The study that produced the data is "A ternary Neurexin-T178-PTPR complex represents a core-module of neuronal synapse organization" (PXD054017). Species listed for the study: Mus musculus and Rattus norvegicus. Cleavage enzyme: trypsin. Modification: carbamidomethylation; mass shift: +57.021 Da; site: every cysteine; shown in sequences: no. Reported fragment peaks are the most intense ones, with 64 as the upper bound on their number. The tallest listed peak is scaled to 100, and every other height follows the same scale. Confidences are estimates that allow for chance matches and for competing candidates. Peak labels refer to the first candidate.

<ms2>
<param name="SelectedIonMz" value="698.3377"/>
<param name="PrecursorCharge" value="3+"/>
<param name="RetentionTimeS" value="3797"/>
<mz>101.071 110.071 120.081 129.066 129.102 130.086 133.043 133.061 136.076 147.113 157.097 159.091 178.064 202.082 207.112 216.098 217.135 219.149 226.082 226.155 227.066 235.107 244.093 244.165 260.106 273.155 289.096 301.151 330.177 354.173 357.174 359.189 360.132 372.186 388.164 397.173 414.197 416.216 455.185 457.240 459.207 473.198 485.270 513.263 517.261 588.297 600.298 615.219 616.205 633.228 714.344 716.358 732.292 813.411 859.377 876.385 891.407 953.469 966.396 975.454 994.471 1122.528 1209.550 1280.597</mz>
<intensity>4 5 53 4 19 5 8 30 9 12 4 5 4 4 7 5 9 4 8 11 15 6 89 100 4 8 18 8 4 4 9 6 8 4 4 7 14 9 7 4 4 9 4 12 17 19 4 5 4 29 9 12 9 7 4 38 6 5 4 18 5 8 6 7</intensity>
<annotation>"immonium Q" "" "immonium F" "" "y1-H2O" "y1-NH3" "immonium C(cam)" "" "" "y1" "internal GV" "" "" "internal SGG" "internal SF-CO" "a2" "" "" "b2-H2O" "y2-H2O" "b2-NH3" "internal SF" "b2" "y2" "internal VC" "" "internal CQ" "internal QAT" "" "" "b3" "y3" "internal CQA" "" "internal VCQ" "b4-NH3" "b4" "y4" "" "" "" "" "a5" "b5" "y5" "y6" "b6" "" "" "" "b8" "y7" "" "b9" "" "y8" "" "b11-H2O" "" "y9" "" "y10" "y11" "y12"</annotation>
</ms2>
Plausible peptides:
#1 DQIGVSGGVASFVCQATGDPK	confident
Mods: only the fixed ones | Calculated monoisotopic mass: 2091.9895 Da | Explained intensity: 77% | Bonds covered: 18 of 20 | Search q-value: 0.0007 | Order taken from the database: D1-Q2